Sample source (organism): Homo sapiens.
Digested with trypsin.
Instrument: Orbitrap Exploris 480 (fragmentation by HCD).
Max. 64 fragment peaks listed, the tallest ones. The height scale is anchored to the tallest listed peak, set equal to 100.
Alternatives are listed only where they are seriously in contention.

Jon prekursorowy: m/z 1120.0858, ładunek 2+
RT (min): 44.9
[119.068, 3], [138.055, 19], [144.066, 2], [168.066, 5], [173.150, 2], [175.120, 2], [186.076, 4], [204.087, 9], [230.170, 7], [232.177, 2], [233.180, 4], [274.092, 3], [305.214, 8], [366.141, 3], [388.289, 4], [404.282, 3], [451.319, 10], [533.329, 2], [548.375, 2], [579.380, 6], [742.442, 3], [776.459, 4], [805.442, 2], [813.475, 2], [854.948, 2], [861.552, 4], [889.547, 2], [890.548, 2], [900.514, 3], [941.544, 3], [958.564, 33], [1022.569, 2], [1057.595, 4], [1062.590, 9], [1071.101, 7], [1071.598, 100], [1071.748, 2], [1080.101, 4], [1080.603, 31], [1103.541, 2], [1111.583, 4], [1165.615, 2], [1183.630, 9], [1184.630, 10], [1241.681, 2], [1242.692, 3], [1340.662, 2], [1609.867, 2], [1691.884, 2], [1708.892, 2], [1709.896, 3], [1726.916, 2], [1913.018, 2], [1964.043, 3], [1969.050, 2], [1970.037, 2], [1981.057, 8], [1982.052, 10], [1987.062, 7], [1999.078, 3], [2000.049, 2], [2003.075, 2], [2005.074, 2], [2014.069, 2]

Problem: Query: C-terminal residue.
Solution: K, that is, lysine.

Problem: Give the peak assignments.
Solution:
- y1 +K[TMTpro], 451.32
- y2 +Q, 579.38
- y3 +Y, 742.44
- y4 +A, 813.48
- y5 +S, 900.51
- y8 +PGE, 1183.63
- b1 +[TMTpro]-V, 404.28
- b2 +E, 533.33
- b4 +SR, 776.46
- b5 +L, 889.55
- y8-H2O, 1165.62
- b6-H3PO4, 958.56
- b9-H3PO4, 1241.68
- a5, 861.55
- precursor-H3PO4 2+, 1071.10
- precursor-NH3 2+, 1111.58
- intact tag, 305.21
- y8 isotope, 1184.63
- b9-H3PO4 isotope, 1242.69

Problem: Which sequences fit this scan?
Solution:
  [TMTpro]-VESRLS[Phospho]PGESAYQK[TMTpro] - 99%

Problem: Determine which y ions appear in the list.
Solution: y1, y2, y3, y4, y5 and y8.

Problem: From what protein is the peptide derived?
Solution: Phostensin (PPP1R18, Q6NYC8), residues 219 to 232.

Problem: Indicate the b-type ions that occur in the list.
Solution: b1, b2, b4 and b5.